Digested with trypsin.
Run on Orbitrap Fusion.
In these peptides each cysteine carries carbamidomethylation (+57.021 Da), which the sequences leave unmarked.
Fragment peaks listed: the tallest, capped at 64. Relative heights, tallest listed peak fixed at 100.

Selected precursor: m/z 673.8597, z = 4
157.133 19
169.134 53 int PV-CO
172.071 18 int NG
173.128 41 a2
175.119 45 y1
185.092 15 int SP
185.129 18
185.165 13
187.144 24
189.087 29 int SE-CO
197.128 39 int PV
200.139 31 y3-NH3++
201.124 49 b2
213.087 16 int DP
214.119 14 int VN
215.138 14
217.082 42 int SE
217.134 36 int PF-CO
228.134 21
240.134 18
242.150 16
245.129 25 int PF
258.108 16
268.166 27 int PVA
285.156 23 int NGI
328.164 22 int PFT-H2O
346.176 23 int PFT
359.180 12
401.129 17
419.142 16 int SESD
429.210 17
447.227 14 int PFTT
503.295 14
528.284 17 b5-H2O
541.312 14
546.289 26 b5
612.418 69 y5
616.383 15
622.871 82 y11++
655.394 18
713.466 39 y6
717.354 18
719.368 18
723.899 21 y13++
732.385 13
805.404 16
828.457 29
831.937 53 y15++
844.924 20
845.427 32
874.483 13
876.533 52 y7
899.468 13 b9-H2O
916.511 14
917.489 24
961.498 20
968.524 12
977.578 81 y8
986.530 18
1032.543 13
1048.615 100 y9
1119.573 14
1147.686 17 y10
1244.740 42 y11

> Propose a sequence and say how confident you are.
1) LSPFTTVNGISESDPVATYTPVIKR	confident

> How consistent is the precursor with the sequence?
A theoretical m/z of 673.8603 puts the error at -0.8 ppm.